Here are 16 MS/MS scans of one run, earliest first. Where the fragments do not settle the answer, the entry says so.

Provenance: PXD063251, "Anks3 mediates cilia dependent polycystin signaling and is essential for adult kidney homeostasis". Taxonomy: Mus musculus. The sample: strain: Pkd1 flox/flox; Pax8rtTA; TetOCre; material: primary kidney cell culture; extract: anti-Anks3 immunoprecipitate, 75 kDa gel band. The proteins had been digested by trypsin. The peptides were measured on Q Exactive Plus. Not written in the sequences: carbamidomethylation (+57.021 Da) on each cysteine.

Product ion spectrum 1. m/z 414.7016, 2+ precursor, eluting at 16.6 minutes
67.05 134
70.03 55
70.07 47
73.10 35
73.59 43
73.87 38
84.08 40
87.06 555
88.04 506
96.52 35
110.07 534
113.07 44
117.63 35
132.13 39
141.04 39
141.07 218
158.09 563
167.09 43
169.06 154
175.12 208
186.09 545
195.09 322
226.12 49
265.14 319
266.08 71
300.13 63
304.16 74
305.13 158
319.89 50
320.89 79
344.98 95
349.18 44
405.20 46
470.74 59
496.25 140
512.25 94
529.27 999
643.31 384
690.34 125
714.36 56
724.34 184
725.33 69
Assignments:
- y1 +R, 175.12
- y2 +E, 304.16
- y4 +PQ, 529.27
- y4^2+, 265.14
- y5 +N, 643.31
- y6 +A, 714.36
- b2 +NA, 186.09
- b3 +N, 300.13
- y4-NH3, 512.25
- b2-NH3, 169.06
- a1, 87.06
- a2, 158.09
- internal PQ, 226.12
- immonium P, 70.07
Best candidate: NANPQER
Probability: 99%
Chemical formula: C32H53N13O13; Monoisotopic mass: 827.3886 Da; Precursor mass error: +0.1 ppm; Taxon: Mus musculus; Residues the ladder does not order: P4-Q5

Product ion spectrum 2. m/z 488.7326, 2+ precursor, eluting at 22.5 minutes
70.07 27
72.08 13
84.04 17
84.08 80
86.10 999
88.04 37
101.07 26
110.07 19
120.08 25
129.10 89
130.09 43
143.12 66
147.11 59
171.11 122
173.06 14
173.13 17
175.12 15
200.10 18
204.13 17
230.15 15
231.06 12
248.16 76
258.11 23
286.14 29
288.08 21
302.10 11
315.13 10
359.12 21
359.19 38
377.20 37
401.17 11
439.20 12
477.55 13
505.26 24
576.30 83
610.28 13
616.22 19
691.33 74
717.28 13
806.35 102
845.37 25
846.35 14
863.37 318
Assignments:
- y1 +K, 147.11
- y2 +T, 248.16
- y3 +E, 377.20
- y4 +Q, 505.26
- y5 +A, 576.30
- y6 +D, 691.33
- y7 +D, 806.35
- y8 +G, 863.37
- b2 +LG, 171.11
- b3 +D, 286.14
- b4 +D, 401.17
- y1-H2O, 129.10
- y1-NH3, 130.09
- y2-H2O, 230.15
- y3-H2O, 359.19
- y8-H2O, 845.37
- y8-NH3, 846.35
- a2, 143.12
- internal GD, 173.06
- internal AQ, 200.10
- internal DD, 231.06
- internal QE, 258.11
- internal GDD, 288.08
- internal DDA, 302.10
- internal DAQ, 315.13
- internal GDDA, 359.12
- immonium E-H2O, 84.04
- immonium K-NH3, 84.08
- immonium L/I, 86.10
- immonium D, 88.04
- immonium Q, 101.07
Best candidate: LGDDAQETK
Probability: 99%
Chemical formula: C39H65N11O18; Monoisotopic mass: 975.4509 Da; Precursor mass error: -0.3 ppm; Taxon: Mus musculus; Residues the ladder does not order: none

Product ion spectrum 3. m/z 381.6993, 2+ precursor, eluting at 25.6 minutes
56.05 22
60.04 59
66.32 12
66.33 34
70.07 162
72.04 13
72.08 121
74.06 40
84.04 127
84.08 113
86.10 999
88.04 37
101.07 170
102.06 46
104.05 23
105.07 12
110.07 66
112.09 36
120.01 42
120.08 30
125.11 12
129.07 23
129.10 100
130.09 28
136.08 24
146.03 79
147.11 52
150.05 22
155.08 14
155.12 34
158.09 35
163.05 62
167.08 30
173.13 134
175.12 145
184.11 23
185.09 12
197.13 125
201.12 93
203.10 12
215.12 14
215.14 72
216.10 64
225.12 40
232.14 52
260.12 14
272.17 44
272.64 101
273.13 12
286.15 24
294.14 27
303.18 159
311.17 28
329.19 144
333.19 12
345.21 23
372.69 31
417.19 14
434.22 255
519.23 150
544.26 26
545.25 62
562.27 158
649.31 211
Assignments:
- y1 +R, 175.12
- y2 +G, 232.14
- y3 +A, 303.18
- y4 +M, 434.22
- y5 +Q, 562.27
- y6 +S, 649.31
- b2 +LS, 201.12
- y1-NH3, 158.09
- y2-NH3, 215.12
- y3-NH3, 286.15
- y4-NH3, 417.19
- y5-NH3, 545.25
- b3-H2O, 311.17
- a2, 173.13
- prec-H2O^2+, 372.69
- internal AG, 129.07
- internal SQ, 216.10
- immonium S, 60.04
- immonium Q-NH3, 84.04
- immonium L/I, 86.10
- immonium Q, 101.07
- immonium M, 104.05
- immonium R-NH3, 112.09
Best candidate: LSQMAGR
Probability: 99%
Chemical formula: C30H55N11O10S; Monoisotopic mass: 761.3854 Da; Precursor mass error: -1.8 ppm; Taxon: Mus musculus; Residues the ladder does not order: none

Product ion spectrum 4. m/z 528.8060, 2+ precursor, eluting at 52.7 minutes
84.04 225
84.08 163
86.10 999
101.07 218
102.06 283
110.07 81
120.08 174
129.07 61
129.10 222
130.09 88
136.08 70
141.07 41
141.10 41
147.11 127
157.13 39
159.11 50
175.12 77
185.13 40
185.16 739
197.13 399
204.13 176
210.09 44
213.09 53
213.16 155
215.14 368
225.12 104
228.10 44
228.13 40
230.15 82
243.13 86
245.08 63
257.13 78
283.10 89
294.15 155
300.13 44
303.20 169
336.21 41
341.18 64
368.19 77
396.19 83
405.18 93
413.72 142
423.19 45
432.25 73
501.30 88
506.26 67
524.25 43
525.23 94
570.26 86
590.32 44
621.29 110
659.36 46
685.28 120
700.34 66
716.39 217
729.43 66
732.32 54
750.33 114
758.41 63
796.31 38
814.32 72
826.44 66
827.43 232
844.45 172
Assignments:
- y1 +K, 147.11
- y2 +G, 204.13
- y3 +V, 303.20
- y4 +E, 432.25
- y7 +GNL, 716.39
- y8 +Q, 844.45
- b2 +LV, 213.16
- y1-H2O, 129.10
- y1-NH3, 130.09
- y8-H2O, 826.44
- y8-NH3, 827.43
- y8-H2O^2+, 413.72
- a2, 185.16
- internal VQ, 228.13
- internal QGN, 300.13
- immonium E-H2O, 84.04
- immonium K-NH3, 84.08
- immonium L/I, 86.10
- immonium Q, 101.07
- immonium E, 102.06
Best candidate: LVQGNLEVGK
Probability: 99%
Chemical formula: C46H81N13O15; Monoisotopic mass: 1055.5975 Da; Precursor mass error: -0.1 ppm; Taxon: Mus musculus; Residues the ladder does not order: L1-V2, G4-L6
Probable co-eluting peptide: ELEDFEM[Oxidation]K [z=2] - b2 243.13, y2 294.15, y3 423.19, y4 570.26, y5 685.28, y6 814.32

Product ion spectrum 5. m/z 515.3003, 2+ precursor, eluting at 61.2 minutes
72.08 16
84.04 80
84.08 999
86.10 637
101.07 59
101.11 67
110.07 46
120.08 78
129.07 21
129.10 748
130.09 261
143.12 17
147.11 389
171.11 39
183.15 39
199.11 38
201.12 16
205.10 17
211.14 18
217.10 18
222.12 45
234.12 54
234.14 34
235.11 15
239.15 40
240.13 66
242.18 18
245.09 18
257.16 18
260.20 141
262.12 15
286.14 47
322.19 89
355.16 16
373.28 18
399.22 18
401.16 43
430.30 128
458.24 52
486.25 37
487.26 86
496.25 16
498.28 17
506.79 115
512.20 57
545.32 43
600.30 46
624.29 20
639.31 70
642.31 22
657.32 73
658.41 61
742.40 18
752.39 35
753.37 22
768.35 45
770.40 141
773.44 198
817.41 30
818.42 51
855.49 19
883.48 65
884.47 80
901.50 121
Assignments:
- y1 +K, 147.11
- y2 +I, 260.20
- y3 +L, 373.28
- y4 +G, 430.30
- y5 +D, 545.32
- y6 +L, 658.41
- y7 +D, 773.44
- y8 +Q, 901.50
- b2 +KQ, 257.16
- b5 +DLD, 600.30
- b6 +G, 657.32
- b7 +L, 770.40
- b8 +I, 883.48
- y1-H2O, 129.10
- y1-NH3, 130.09
- y2-H2O, 242.18
- y8-NH3, 884.47
- b2-H2O, 239.15
- b2-NH3, 240.13
- b3-NH3, 355.16
- b6-H2O, 639.31
- b7-H2O, 752.39
- b7-NH3, 753.37
- a1, 101.11
- a8, 855.49
- prec-NH3^2+, 506.79
- internal GL-CO, 143.12
- internal GL, 171.11
- internal LDG, 286.14
- internal LDGL, 399.22
- internal DLDG, 401.16
- immonium Q-NH3, 84.04
- immonium K-NH3, 84.08
- immonium L/I, 86.10
- immonium Q, 101.07
Best candidate: KQDLDGLIK
Probability: 99%
Chemical formula: C45H80N12O15; Monoisotopic mass: 1028.5866 Da; Precursor mass error: -0.5 ppm; Taxon: Mus musculus; Residues the ladder does not order: none

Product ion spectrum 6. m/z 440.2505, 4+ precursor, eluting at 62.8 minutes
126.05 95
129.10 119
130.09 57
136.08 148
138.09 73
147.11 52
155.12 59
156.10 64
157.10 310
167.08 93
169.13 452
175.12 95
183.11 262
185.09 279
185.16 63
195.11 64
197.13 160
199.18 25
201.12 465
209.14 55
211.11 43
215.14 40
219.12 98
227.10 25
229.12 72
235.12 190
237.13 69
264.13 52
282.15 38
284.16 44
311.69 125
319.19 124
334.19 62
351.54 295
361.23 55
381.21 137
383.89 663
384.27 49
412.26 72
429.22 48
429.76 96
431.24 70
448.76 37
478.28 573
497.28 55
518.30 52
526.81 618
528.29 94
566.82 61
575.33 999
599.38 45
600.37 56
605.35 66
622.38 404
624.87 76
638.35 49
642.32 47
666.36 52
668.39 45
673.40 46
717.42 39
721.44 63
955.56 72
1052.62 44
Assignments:
- y1 +R, 175.12
- y5, 622.38
- y5^2+, 311.69
- y6 +V, 721.44
- y6^2+, 361.23
- y7^2+ +H, 429.76
- y8 +P, 955.56
- y8^2+, 478.28
- y8^3+, 319.19
- y9 +P, 1052.62
- y9^2+, 526.81
- y9^3+, 351.54
- y10^2+ +P, 575.33
- y10^3+, 383.89
- y11^2+ +V, 624.87
- y12^2+ +P, 673.40
- b2 +EV, 229.12
- y5-NH3, 605.35
- y9-NH3^2+, 518.30
- y10-NH3^2+, 566.82
- b2-H2O, 211.11
- a2, 201.12
- internal PS-CO, 157.10
- internal PS-H2O, 167.08
- internal VP-CO, 169.13
- internal PS, 185.09
- internal PP, 195.11
- internal VP, 197.13
- internal HV-CO, 209.14
- internal PH, 235.12
- internal HV, 237.13
- internal PSP-H2O, 264.13
- internal PSP, 282.15
- internal VPS, 284.16
- internal PHV, 334.19
- internal VPSP, 381.21
- internal PPPH, 429.22
- internal PPHV, 431.24
- internal PPPHV, 528.29
Best candidate: EVPSPVPPPHVPPRPR
Probability: 99%
Chemical formula: C81H128N24O20; Monoisotopic mass: 1756.9737 Da; Precursor mass error: -0.4 ppm; Taxon: Mus musculus; Residues the ladder does not order: E1-V2, P3-S4, P12-P15

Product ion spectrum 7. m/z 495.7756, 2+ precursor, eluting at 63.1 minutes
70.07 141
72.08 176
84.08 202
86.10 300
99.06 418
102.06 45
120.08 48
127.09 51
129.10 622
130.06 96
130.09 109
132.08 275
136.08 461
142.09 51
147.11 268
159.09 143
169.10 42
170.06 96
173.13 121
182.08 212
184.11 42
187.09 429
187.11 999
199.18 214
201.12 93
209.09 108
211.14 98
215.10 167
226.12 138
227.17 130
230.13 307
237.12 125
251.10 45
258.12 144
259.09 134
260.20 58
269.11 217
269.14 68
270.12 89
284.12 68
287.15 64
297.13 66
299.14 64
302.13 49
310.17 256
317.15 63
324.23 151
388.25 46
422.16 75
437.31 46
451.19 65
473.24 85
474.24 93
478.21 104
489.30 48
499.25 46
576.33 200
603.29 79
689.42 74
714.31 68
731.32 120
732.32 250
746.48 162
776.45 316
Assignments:
- y1 +K, 147.11
- y2 +I, 260.20
- y4 +GA, 388.25
- y5 +T, 489.30
- y6 +S, 576.33
- y7 +L, 689.42
- y8 +S, 776.45
- b2 +DV, 215.10
- b3 +S, 302.13
- y1-H2O, 129.10
- y1-NH3, 130.09
- b3-H2O, 284.12
- a2, 187.11
- internal STGA, 317.15
- immonium V, 72.08
- immonium K-NH3, 84.08
- immonium L/I, 86.10
Best candidate: DVSLSTGAIK
Probability: 99%
Chemical formula: C42H75N11O16; Monoisotopic mass: 989.5393 Da; Precursor mass error: -2.7 ppm; Taxon: Mus musculus; Residues the ladder does not order: D1-V2, G7-A8

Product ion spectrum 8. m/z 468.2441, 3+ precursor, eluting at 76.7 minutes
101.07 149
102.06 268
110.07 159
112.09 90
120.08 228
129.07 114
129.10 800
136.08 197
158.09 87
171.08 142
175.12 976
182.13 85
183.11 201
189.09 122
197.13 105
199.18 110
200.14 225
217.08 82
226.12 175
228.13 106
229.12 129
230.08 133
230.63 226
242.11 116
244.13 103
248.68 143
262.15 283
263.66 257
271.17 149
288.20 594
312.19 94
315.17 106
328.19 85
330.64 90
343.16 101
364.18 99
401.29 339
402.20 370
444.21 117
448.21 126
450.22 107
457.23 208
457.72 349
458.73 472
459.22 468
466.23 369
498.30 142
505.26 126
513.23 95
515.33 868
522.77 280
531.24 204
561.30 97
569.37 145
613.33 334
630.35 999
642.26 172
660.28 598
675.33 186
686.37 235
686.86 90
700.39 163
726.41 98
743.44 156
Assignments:
- y1 +R, 175.12
- y2 +I, 288.20
- y3 +L, 401.29
- y4 +N, 515.33
- y5 +D, 630.35
- y6 +L, 743.44
- b2 +TD, 217.08
- b4 +KG, 402.20
- b5 +E, 531.24
- b6 +E, 660.28
- b6^2+, 330.64
- y1-NH3, 158.09
- y2-NH3, 271.17
- y4-NH3, 498.30
- y5-NH3, 613.33
- y6-NH3, 726.41
- b5-H2O, 513.23
- a2, 189.09
- internal NL-CO, 200.14
- internal NL, 228.13
- internal LD, 229.12
- internal DN, 230.08
- internal DK, 244.13
- internal KGE, 315.17
- internal LDN, 343.16
- internal KGEE, 444.21
- immonium E, 102.06
- immonium R-NH3, 112.09
Best candidate: TDKGEELDNLIR
Probability: 99%
Chemical formula: C58H99N17O23; Monoisotopic mass: 1401.7100 Da; Precursor mass error: +0.4 ppm; Taxon: Mus musculus; Residues the ladder does not order: T1-D2, K3-G4

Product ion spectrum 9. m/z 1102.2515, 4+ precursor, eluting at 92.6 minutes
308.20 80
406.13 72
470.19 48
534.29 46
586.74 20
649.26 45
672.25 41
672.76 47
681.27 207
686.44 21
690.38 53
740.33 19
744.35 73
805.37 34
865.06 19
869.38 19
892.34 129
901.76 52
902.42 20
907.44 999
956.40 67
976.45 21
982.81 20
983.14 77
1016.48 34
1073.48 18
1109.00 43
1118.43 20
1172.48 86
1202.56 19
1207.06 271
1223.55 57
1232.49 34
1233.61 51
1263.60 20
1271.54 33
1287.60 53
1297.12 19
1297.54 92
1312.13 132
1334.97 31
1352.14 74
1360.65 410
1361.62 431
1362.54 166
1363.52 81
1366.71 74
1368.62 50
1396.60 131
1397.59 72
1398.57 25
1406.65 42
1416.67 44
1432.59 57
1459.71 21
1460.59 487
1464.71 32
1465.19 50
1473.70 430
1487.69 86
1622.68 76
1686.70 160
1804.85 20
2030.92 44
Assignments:
- y9, 976.45
- y11 +PE, 1202.56
- y13 +ER, 1487.69
- y13^2+, 744.35
- y18, 2030.92
- y19^2+ +D, 1073.48
- y20^2+ +A, 1109.00
- y22^2+ +PV, 1207.06
- y23^2+ +L, 1263.60
- y24^2+ +P, 1312.13
- y25^2+ +P, 1360.65
- y25^3+, 907.44
- y27^2+ +PE, 1473.70
- y27^3+, 982.81
- b3 +[Acetyl]-M[Oxidation]DT, 406.13
- b7, 892.34
- b9 +PE, 1118.43
- b10 +N, 1232.49
- b11^2+ +E, 681.27
- b12 +V, 1460.59
- b14 +PE, 1686.70
- y25-NH3^2+, 1352.14
- y26-NH3^2+, 1416.67
- y27-H2O^2+, 1464.71
- y27-NH3^2+, 1465.19
- b11-CH4SO, 1297.54
- b11-H2O^2+, 672.25
- b11-NH3^2+, 672.76
- b12-CH4SO, 1396.60
- a12, 1432.59
- internal PPL, 308.20
- internal PENE, 470.19
- internal PEPPL, 534.29
Best candidate: [Acetyl]-M[Oxidation]DTSENRPENEVPEPPLPVADQVSNDERPEGGAEEEEKK
Probability: 90%
Chemical formula: C181H285N51O75S; Monoisotopic mass: 4404.9776 Da; Precursor mass error: -0.2 ppm; Taxon: Mus musculus; Residues the ladder does not order: M1-T3, S4-R7, P8-E9, P13-E14, P18-V19, Q22-D26, E27-R28, P29-E30, G31-K39

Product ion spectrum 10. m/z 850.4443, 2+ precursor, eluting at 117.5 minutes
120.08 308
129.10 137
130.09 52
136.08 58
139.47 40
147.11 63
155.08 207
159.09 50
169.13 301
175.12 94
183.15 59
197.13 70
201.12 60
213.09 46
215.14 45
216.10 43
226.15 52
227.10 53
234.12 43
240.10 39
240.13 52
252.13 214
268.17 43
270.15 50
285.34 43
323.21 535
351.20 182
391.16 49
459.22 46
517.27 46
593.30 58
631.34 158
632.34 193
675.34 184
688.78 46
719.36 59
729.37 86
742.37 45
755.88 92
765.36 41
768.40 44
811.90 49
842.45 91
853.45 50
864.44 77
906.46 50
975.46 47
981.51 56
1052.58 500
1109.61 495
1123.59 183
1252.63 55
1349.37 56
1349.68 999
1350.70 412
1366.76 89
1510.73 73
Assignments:
- y1 +K, 147.11
- y6, 729.37
- y7 +L, 842.45
- y9 +PL, 1052.58
- y10 +G, 1109.61
- y13 +GSL, 1366.76
- b4, 391.16
- y1-H2O, 129.10
- y1-NH3, 130.09
- b15-H2O^2+, 768.40
- internal LGP, 268.17
- immonium F, 120.08
Best candidate: GEFGSLGPLLCSHVVK
Probability: 90%
Chemical formula: C76H122N20O22S; Monoisotopic mass: 1698.8763 Da; Precursor mass error: -1.3 ppm; Taxon: Mus musculus; Residues the ladder does not order: G1-F3, S5-L6, P8-L9, C11-V15
Probable co-eluting peptide: PGPVPEAAQSFLYAPR [z=2] - b2 155.08, y1 175.12, b3 252.13, b4 351.20, y7 853.45, y8 981.51, y10 1123.59, y11 1252.63, y12 1349.68

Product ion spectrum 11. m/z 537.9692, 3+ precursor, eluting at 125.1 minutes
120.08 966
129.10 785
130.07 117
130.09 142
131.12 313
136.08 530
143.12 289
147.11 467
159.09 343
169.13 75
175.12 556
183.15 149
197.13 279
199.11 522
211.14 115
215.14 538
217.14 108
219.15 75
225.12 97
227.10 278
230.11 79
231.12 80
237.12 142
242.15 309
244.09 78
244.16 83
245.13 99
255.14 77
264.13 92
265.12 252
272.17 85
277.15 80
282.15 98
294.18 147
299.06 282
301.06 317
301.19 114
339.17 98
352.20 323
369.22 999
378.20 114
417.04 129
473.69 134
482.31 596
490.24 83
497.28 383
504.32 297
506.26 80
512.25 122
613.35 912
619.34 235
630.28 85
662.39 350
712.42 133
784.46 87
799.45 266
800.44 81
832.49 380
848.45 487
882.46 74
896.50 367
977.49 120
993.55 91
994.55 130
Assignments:
- y1 +R, 175.12
- y2 +P, 272.17
- y3 +P, 369.22
- y4 +L, 482.31
- y5 +M, 613.35
- y6 +V, 712.42
- y7 +S, 799.45
- y8 +P, 896.50
- y9 +P, 993.55
- y9^2+, 497.28
- b2 +LQ, 242.15
- b4 +TY, 506.26
- b5 +L, 619.34
- y2-NH3, 255.14
- y3-NH3, 352.20
- b2-NH3, 225.12
- internal PPS-H2O, 264.13
- internal PPS, 282.15
- internal TYL, 378.20
- internal PPSVM, 512.25
- immonium Y, 136.08
Best candidate: LQTYLPPSVMLPPR
Probability: 99%
Chemical formula: C75H122N18O19S; Monoisotopic mass: 1610.8854 Da; Precursor mass error: +0.2 ppm; Taxon: Mus musculus; Residues the ladder does not order: L1-Q2, T3-Y4

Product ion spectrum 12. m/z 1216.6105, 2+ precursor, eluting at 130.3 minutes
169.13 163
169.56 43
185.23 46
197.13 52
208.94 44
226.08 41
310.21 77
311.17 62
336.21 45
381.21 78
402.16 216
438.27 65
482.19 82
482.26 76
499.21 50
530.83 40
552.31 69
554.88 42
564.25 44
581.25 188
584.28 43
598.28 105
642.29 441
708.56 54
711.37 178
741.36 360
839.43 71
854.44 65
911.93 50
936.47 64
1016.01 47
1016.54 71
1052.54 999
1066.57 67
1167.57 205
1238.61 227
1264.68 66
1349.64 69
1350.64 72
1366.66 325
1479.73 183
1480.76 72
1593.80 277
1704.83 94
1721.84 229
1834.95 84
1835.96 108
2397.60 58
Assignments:
- y3 +SFK, 381.21
- y4 +T, 482.26
- y5 +C, 642.29
- y6 +V, 741.36
- y7 +I, 854.44
- y9 +PT, 1052.54
- y10 +D, 1167.57
- y11 +A, 1238.61
- y12 +Q, 1366.66
- y13 +I, 1479.73
- y14 +N, 1593.80
- y15 +Q, 1721.84
- y16 +L, 1834.95
- b4, 402.16
- b5 +P, 499.21
- b6 +V, 598.28
- b7 +L, 711.37
- b8 +Q, 839.43
- b10 +NI, 1066.57
- y12-NH3, 1349.64
- y15-NH3, 1704.83
- b5-NH3, 482.19
- b6-NH3, 581.25
- internal PV-CO, 169.13
- internal PV, 197.13
- internal NPV, 311.17
- internal PVLQ, 438.27
- internal PVLQN, 552.31
- y12-NH3 iso1, 1350.64
- y16 iso1, 1835.96
Best candidate: ASENPVLQNIQADPTIVCTSFK
Probability: 99%
Chemical formula: C105H170N28O36S; Monoisotopic mass: 2431.2053 Da; Precursor mass error: +0.5 ppm; Taxon: Mus musculus; Residues the ladder does not order: A1-N4, P14-T15, S20-K22

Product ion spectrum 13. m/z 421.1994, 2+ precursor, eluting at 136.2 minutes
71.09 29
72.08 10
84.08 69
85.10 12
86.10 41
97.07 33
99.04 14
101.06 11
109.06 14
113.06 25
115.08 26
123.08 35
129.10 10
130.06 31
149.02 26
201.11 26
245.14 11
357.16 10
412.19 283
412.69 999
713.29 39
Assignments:
- y7, 713.29
- y7^2+, 357.16
- y1-H2O, 129.10
- prec-H2O^2+, 412.19
- prec-NH3^2+, 412.69
- immonium K-NH3, 84.08
Best candidate: KGSGM[Oxidation]MSK
Probability: 30%
Alternative assignments: KGSGMM[Oxidation]SK [30%]

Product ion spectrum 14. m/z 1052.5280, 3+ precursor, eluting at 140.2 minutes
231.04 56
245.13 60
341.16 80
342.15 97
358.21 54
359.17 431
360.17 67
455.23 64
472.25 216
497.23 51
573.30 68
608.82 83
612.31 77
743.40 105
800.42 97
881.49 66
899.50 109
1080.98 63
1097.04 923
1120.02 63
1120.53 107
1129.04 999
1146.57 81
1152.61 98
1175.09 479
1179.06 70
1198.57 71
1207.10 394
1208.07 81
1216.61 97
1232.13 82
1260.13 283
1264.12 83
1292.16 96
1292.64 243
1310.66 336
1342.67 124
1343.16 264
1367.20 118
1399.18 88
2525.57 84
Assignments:
- y10, 1216.61
- y10^2+, 608.82
- y21^2+, 1129.04
- y23^2+ +GV, 1207.10
- y25^2+ +GL, 1292.16
- y26^2+ +T, 1342.67
- y27^2+ +L, 1399.18
- b3 +NPF, 359.17
- b4 +L, 472.25
- b5 +T, 573.30
- b7 +GL, 743.40
- b8 +G, 800.42
- b9 +V, 899.50
- y21-CH4SO^2+, 1097.04
- y21-H2O^2+, 1120.02
- y21-NH3^2+, 1120.53
- y23-CH4SO^2+, 1175.09
- y23-NH3^2+, 1198.57
- y25-CH4SO^2+, 1260.13
- y26-CH4SO^2+, 1310.66
- y27-CH4SO^2+, 1367.20
- b3-H2O, 341.16
- b3-NH3, 342.15
- b4-NH3, 455.23
- b6-H2O, 612.31
- b9-H2O, 881.49
- internal PF, 245.13
- internal PFL, 358.21
- internal PSPTN, 497.23
Best candidate: NPFLTGLGVPSPTNPFGAGDQGRPTLNQM[Oxidation]R
Probability: 60%

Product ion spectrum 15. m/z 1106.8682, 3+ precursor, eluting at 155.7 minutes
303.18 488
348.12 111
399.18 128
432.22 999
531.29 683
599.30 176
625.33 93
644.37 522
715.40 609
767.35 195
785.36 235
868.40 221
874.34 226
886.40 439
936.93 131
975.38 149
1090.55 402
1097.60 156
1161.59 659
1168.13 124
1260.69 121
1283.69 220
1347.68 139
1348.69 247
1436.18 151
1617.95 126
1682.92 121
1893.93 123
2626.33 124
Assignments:
- y2 +QR, 303.18
- y3 +E, 432.22
- y4 +V, 531.29
- y5 +L, 644.37
- y6 +A, 715.40
- y9 +EM[Oxidation]V, 1090.55
- y10 +A, 1161.59
- y12 +SV, 1347.68
- b8, 785.36
- b9 +T, 886.40
- y10-CH4SO, 1097.60
- y12-CH4SO, 1283.69
- b8-H2O, 767.35
- b9-H2O, 868.40
- internal AEM[Oxidation], 348.12
- internal PATEVT, 599.30
Best candidate: EGTPATEVTPTSSGDDVDLVSVAEM[Oxidation]VALVEQR
Probability: 90%
Chemical formula: C138H228N36O56S; Monoisotopic mass: 3317.5821 Da; Precursor mass error: +0.2 ppm; Taxon: Mus musculus; Residues the ladder does not order: E1-V8, P10-V20, S21-V22, E24-V26, Q31-R32

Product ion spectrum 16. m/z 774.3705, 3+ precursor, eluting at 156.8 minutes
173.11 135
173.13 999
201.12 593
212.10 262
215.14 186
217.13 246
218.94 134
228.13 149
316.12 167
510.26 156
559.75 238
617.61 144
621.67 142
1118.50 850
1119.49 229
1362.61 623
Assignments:
- y9, 1118.50
- y9^2+, 559.75
- y11 +PF, 1362.61
- b2 +SL, 201.12
- a2, 173.13
- internal PN, 212.10
Best candidate: SLADLPNFTPFPDEWTVEDK
Probability: 60%